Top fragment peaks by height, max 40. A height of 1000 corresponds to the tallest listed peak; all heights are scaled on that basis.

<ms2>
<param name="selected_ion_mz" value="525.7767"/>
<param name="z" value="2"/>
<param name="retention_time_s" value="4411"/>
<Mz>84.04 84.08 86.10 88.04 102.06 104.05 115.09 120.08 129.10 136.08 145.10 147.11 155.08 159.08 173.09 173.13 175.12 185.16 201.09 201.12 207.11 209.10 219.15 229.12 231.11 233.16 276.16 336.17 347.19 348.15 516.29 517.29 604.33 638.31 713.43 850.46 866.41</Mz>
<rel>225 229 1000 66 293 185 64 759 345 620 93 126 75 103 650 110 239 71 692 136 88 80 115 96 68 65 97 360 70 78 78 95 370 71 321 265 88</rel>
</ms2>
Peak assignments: {"y_1 +K": 147.11, "y_2 +E": 276.16, "y_3 +A": 347.19, "y_5 +AV": 517.29, "y_6 +S": 604.33, "y_8 +FV": 850.46, "b_2 +AE": 201.09, "b_3 +F": 348.15, "y_1-H2O": 129.10, "a_2": 173.09, "Imm-E-H2O": 84.04, "Imm-K-NH3": 84.08, "Imm-E": 102.06, "Imm-F": 120.08}
Leading candidate: AEFVSAVAEK, 99%
Calculated monoisotopic mass: 1049.5393 Da
Error: -0.5 ppm
Share of listed intensity explained: 51%
Bond coverage: 7 of 9
Protein match: Uncharacterized protein (THAPSDRAFT_bd258, B8LEE8)
Position in protein: 2-11
Measured neutral mass: 1049.539 Da
Stretches of unproven order: A1-E2, A6-V7

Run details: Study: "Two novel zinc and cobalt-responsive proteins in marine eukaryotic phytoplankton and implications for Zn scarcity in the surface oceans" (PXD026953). The sample: organism: Thalassiosira pseudonana; strain: CCMP1335; material: whole cells; treatment: zinc added (no cobalt); time: log phase; medium: EDTA-buffered trace metal seawater medium. Proteins were subjected to digestion with trypsin. Measurements were performed with Q Exactive as the instrument.